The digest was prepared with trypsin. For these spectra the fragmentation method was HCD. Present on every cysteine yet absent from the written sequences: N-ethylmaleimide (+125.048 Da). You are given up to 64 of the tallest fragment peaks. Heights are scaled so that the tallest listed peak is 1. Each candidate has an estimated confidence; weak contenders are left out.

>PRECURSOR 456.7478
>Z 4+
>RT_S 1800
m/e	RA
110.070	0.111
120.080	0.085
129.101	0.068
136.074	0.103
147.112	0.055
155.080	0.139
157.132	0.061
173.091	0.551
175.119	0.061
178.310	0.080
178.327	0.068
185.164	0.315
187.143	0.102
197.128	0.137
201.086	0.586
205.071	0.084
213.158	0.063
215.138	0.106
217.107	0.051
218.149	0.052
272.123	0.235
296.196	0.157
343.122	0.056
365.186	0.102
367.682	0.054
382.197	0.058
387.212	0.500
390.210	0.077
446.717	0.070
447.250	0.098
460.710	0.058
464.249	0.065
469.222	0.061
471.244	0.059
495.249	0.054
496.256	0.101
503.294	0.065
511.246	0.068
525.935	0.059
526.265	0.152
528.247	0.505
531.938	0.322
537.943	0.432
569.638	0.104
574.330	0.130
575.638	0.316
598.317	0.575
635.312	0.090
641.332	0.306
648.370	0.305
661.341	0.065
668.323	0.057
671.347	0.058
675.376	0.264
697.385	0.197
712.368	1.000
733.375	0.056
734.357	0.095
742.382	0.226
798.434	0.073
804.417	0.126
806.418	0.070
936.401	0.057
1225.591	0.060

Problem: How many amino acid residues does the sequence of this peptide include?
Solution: Residues: 16.

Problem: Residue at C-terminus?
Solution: Arginine, R.

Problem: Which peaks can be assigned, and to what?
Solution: {"175.119": "y(1) +R", "390.210": "y(3) +QS", "503.294": "y(4) +L", "574.330": "y(5) +A", "675.376": "y(6) +T", "804.417": "y(7) +E", "471.244": "y(8)++ +H", "635.312": "y(11)++ +RGD", "742.382": "y(13)++ +TL", "495.249": "y(13)+++", "806.418": "y(14)++ +Q", "537.943": "y(14)+++", "575.638": "y(15)+++ +I", "213.158": "b(2) +VI", "661.341": "b(12)++", "733.375": "y(13)-H2O++", "185.164": "a(2)", "110.070": "imm. H"}

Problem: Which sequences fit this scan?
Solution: VIQTLRGDHETALQSR
Conf.: secure
Lower-ranked matches: -

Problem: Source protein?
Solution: BY PROTMAP: gi|472587622|gb|EMS25118.1| kinesin family member 4/7/21/27 [Rhodosporidium toruloides NP11] gi|647398671|emb|CDR42794.1| RHTO0S07e04192g1_1 [Rhodosporidium toruloides] (FGENESH: predicted gene_7.112, A0A0K3CKY8, Rhodotorula toruloides), residues 1455 to 1470.

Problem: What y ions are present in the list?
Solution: y1, y3, y4, y5, y6, y7, y8, y11, y13, y14 and y15.

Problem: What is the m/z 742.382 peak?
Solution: m/z: 742.382 | Ion: y(13)++ | Description: the last 13 residues (TLRGDHETALQSR), charge 2+